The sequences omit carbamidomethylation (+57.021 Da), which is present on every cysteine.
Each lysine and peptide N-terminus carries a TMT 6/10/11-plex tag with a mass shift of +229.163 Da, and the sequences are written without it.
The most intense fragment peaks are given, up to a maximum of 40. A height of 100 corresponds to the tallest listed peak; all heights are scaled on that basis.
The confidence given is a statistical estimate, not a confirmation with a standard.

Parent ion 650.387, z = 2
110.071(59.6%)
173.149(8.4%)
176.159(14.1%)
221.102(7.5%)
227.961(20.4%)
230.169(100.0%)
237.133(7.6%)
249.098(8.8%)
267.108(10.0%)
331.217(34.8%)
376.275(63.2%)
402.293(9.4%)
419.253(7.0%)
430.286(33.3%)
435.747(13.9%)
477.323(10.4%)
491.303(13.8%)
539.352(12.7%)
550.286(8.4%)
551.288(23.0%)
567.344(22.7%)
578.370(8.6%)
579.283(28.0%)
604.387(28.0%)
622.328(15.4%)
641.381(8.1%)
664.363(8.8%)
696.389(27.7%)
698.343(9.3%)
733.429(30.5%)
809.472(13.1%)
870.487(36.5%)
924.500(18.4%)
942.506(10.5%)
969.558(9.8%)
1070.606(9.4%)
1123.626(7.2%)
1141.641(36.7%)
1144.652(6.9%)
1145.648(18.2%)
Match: TVHELDK (0.99)
Molecular formula: C52[13C]8H100N12[15N]2O17
Monoisotopic mass: 1298.7600 Da
Explained intensity: 69%
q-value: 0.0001
Neutral mass: 1298.759 Da
Peak assignments:
110.071(59.6%) [H immonium]
173.149(8.4%) [?]
176.159(14.1%) [?]
221.102(7.5%) [?]
227.961(20.4%) [?]
230.169(100.0%) [cleaved tag]
237.133(7.6%) [VH internal]
249.098(8.8%) [HE-H2O internal]
267.108(10.0%) [HE internal]
331.217(34.8%) [b1]
376.275(63.2%) [y1]
402.293(9.4%) [a2]
419.253(7.0%) [?]
430.286(33.3%) [b2]
435.747(13.9%) [y5²⁺]
477.323(10.4%) [?]
491.303(13.8%) [y2]
539.352(12.7%) [a3]
550.286(8.4%) [?]
551.288(23.0%) [?]
567.344(22.7%) [b3]
578.370(8.6%) [?]
579.283(28.0%) [?]
604.387(28.0%) [y3]
622.328(15.4%) [?]
641.381(8.1%) [parent-H2O²⁺]
664.363(8.8%) [?]
696.389(27.7%) [b4]
698.343(9.3%) [?]
733.429(30.5%) [y4]
809.472(13.1%) [b5]
870.487(36.5%) [y5]
924.500(18.4%) [b6]
942.506(10.5%) [?]
969.558(9.8%) [y6]
1070.606(9.4%) [?]
1123.626(7.2%) [?]
1141.641(36.7%) [?]
1144.652(6.9%) [?]
1145.648(18.2%) [?]

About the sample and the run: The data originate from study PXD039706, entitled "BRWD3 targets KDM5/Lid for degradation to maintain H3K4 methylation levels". Organism of origin: Drosophila melanogaster. Recorded for this sample: material: embryos; time: 18-24 h after egg laying; extract: anti-HA immunoprecipitation; mixed conditions: BRWD3-HA IP and Oregon-R control IP, 3 replicates each. The digest was prepared with trypsin. Mass spectrometer Orbitrap Fusion, fragmentation HCD.